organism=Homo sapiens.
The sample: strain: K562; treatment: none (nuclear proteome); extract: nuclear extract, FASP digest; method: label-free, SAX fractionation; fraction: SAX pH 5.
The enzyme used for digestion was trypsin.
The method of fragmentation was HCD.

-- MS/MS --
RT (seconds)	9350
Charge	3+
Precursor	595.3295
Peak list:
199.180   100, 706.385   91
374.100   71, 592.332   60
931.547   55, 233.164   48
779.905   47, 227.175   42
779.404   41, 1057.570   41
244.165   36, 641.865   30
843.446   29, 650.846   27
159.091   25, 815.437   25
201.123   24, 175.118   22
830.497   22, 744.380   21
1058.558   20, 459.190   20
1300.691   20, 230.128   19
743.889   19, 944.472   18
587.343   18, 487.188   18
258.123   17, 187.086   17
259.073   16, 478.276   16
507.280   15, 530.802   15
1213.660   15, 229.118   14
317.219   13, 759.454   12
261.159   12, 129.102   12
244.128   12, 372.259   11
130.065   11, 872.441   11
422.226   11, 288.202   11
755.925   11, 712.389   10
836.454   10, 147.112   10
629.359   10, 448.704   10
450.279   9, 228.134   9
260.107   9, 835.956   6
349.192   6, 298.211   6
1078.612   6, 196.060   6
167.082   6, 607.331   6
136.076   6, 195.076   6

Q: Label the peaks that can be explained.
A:
ion	m/z
y1	147.112
y2	244.165
y3	372.259
y5	629.359
y6	815.437
y7	944.472
y8	1057.570
y10	1213.660
y10++	607.331
y11	1300.691
y11++	650.846
y12++	743.889
y13++	779.404
y14++	835.956
b2	227.175
b3	298.211
y1-H2O	129.102
a2	199.180
int SGV	244.128
imm. W	159.091
y13++ 13C	779.905
y14++ 13C	836.454

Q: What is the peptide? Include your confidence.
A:
1. LLAWSGVLEWQEKPK, probability 99%